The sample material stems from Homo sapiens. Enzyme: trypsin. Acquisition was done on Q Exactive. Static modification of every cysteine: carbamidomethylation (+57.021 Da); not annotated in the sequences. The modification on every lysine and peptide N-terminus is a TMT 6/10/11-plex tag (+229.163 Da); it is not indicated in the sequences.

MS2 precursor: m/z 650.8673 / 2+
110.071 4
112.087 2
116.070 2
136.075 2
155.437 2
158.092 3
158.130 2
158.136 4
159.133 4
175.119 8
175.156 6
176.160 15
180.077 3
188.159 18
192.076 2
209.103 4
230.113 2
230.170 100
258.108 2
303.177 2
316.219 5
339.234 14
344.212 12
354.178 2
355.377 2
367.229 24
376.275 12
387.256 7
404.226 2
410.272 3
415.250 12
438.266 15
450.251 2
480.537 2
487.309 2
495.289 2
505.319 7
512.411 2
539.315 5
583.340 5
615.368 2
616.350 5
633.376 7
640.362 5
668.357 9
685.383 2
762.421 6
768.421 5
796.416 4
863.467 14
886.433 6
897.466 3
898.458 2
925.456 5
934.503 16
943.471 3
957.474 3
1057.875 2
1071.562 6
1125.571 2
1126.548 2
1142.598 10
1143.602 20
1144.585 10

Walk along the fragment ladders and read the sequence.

The precursor appears at m/z 650.8673 with charge 2+; its neutral mass is 1299.720 Da.

The y-ion series, read from the C-terminus, with a start of 19.018 (water plus a proton):
y1 376.275: +357.257 = K(+229.16)
y2 505.319: +129.044 = E
y3 633.376: +128.057 = Q
y4 762.421: +129.045 = E
y5 863.467: +101.046 = T
y6 934.503: +71.036 = A
From the final y ion to the whole peptide (MH+): 366.22 = H with the terminal +229.16

b series, N-terminal residue first, counted from a proton (1.007):
b1 367.229: +366.222 = H with the terminal +229.16
b2 438.266: +71.037 = A
b3 539.315: +101.049 = T
b4 668.357: +129.042 = E
b5 796.416: +128.059 = Q
b6 925.456: +129.040 = E
Subtracting water and the last b ion from MH+: 357.26 = K(+229.16)

The peptide matched here is HATEQEK; its mass is calculated as 1299.719 Da.

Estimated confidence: confident
Identified fragments: 110.071 = immonium H | 230.170 = intact tag | 339.234 = a1 | 367.229 = b1 | 376.275 = y1 | 410.272 = a2 | 438.266 = b2 | 487.309 = y2-H2O | 505.319 = y2 | 539.315 = b3 | 615.368 = y3-H2O | 616.350 = y3-NH3 | 633.376 = y3 | 668.357 = b4 | 762.421 = y4 | 796.416 = b5 | 863.467 = y5 | 925.456 = b6 | 934.503 = y6
Likely also present: NAPAGQETQR (2+), giving 175.119 = y1 | 303.177 = y2 | 404.226 = y3 | 415.250 = b2 | 583.340 = b4 | 640.362 = b5 | 768.421 = b6 | 886.433 = y8 | 897.466 = b7 | 957.474 = y9